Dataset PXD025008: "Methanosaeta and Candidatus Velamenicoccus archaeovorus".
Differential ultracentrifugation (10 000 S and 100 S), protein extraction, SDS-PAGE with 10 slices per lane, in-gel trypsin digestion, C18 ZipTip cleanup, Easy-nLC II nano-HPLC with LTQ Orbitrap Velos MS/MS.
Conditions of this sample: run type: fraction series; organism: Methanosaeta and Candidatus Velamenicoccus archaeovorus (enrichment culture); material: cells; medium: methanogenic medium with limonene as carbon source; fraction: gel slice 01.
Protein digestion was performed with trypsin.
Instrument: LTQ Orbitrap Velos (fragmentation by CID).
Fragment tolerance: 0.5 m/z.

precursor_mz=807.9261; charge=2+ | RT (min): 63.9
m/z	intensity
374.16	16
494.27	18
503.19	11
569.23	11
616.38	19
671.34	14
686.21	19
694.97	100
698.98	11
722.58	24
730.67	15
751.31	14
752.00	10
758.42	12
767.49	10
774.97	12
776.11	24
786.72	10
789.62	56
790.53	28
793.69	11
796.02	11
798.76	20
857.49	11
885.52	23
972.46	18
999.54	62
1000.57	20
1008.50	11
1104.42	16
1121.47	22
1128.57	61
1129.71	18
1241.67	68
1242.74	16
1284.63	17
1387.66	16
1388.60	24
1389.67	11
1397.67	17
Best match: ILM[Oxidation]LENYDIYIAK
Match confidence: confident, 99%
Other contenders: n/a
PTMs: oxidation on M3
Formula: C75H119N15O22S
Explained intensity: 61%
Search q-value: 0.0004
Residues whose order the peaks leave open: Y7-D8, A12-K13
Fragment matches: 494.27 [y4], 885.52 [y7], 999.54 [y8], 1128.57 [y9], 1241.67 [y10], 1388.60 [y11], 694.97 [y11++], 751.31 [y12++], 374.16 [b3], 616.38 [b5], 1008.50 [b8], 1121.47 [b9], 1284.63 [b10], 1397.67 [b11], 798.76 [prec-H2O++], 1000.57 [y8 isotope], 1129.71 [y9 isotope], 1242.74 [y10 isotope], 1389.67 [y11 isotope]